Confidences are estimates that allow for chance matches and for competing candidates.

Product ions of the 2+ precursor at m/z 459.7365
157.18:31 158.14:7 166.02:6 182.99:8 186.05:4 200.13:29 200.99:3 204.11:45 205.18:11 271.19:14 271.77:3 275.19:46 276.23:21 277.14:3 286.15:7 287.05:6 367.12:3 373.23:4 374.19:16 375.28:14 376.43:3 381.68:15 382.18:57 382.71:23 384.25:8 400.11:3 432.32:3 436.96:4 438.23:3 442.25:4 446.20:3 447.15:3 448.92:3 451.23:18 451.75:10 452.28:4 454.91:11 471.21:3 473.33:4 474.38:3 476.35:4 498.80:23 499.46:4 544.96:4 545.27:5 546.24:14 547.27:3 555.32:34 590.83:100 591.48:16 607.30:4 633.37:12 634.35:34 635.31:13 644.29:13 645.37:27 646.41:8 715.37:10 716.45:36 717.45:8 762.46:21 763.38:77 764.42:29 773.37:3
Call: GVEC(+57.02)VVAGK - very strong
Molecular formula: C38H67N11O13S; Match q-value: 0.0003; Protein: 40S ribosomal protein S3 (AB1Y20_010291, A0AB34K8H5); Organism: Prymnesium parvum; Measured neutral mass: 917.458 Da; Order not fixed by the main ion series: G1-V2, G8-K9
Fragment matches:
157.18: b2
186.05: y2-H2O
204.11: y2
275.19: y3
286.15: b3
374.19: y4
382.18: y7++
446.20: b4
473.33: y5
545.27: b5
633.37: y6
644.29: b6
715.37: b7
762.46: y7

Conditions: The analysed material came from Prymnesium parvum. Lyophilized cells lysed in urea/SDS buffer, sonicated, reduced (DTT), alkylated (IAA), trypsin digested; nanoLC C18 (150 mm) 183-min gradient, Orbitrap Fusion positive mode, data-dependent HCD with ion-trap MS2. The sample: strain: 12B1; material: lyophilized cell pellet; extract: tryptic peptides (urea/SDS lysate). Digestion of the proteins employed trypsin. The spectra come from Orbitrap Fusion, and fragmentation was by CID. Fragment masses are of low resolution, good to about 0.5 m/z.